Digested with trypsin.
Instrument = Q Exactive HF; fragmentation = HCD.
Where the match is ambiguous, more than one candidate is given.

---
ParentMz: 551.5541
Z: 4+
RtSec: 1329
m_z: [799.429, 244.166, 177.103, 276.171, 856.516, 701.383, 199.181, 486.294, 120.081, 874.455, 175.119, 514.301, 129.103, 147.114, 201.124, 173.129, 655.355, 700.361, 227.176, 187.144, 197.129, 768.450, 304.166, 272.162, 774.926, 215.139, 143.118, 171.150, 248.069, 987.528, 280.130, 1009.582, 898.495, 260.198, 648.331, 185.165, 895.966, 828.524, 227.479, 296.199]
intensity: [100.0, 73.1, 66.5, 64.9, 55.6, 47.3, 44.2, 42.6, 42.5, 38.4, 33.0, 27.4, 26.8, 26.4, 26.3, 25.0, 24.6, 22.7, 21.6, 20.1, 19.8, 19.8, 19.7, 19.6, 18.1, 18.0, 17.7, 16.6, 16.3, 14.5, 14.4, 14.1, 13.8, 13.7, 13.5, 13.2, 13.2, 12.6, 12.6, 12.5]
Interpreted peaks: 175.12 (y1); 655.36 (y5); 768.45 (y6); 1009.58 (y8); 701.38 (y11++); 895.97 (y14++); 215.14 (b2); 774.93 (b13++); 197.13 (b2-H2O); 296.20 (b3-H2O); 187.14 (a2); 120.08 (immonium F)
What it could be: {"ITVVNQFPTH(+57.02)QIITELHR": "40%"}
Neutral mass: 2202.187 Da